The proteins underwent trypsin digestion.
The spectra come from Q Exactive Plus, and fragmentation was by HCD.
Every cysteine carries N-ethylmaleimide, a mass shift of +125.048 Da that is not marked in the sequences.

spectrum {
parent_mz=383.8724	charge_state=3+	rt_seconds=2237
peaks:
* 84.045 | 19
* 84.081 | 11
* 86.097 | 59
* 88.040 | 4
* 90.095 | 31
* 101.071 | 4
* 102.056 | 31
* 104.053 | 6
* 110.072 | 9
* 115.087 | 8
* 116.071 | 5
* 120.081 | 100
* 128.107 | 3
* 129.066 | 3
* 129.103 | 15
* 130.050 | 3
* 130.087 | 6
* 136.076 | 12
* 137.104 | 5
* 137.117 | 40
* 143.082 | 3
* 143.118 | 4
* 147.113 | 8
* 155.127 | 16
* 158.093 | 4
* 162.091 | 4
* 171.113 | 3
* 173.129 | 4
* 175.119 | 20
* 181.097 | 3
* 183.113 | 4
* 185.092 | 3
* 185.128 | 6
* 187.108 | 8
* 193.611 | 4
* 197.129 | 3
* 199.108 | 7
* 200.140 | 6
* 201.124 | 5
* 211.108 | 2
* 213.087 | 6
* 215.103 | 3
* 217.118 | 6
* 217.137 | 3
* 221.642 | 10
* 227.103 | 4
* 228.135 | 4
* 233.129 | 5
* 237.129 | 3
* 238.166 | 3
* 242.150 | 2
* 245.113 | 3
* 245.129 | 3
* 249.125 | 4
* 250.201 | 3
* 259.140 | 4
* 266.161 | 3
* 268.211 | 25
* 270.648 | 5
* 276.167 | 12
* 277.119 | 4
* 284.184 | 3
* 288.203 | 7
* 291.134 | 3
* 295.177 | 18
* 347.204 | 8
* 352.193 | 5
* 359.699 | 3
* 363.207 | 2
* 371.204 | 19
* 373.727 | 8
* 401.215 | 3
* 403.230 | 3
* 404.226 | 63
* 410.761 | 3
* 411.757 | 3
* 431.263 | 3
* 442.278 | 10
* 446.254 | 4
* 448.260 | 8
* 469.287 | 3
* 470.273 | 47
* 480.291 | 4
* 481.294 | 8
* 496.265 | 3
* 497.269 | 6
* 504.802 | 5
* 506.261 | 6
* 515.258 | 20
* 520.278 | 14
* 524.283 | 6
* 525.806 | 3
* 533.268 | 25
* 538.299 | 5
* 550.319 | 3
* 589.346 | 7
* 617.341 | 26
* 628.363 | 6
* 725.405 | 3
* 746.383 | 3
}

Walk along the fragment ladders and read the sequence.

Precursor record: m/z 383.8724 | charge 3+ | neutral mass 1148.595 Da.

From a start of water plus a proton (19.018), the y ions read from the C-terminal end:
y1 175.119: +156.101 = R
y2 276.167: +101.048 = T
y3 347.204: +71.037 = A
y4 404.226: +57.022 = G
y5 533.268: +129.042 = E
From the last y ion to the whole peptide (MH+): 616.33 = a gap, left open

Reading from the N-terminal end, the b series starts at a proton (1.007):
b ion 371.204: +370.197 = a gap, left open
b ion 470.273: +99.069 = V
b ion 617.341: +147.068 = F
b ion 746.383: +129.042 = E

Combined: <gap 370.197>VFEGATR. These steps give only the mass of each gap.

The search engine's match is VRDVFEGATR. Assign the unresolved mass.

370.197 Da is VRD, whose residues add up to 370.196.
Total: 1148.594 Da calculated, 1148.595 Da from the precursor.

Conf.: very strong
Annotated peaks: imm(E-H2O) (84.045), imm(D) (88.040), imm(E) (102.056), imm(F) (120.081), y1-NH3 (158.093), y1 (175.119), y4-H2O^2 (193.611), b2-H2O (238.166), y2-NH3 (259.140), y2 (276.167), y3 (347.204), b3 (371.204), y4 (404.226), a4 (442.278), b4 (470.273), y5-H2O (515.258), y5 (533.268), a5 (589.346), b5 (617.341), b6 (746.383)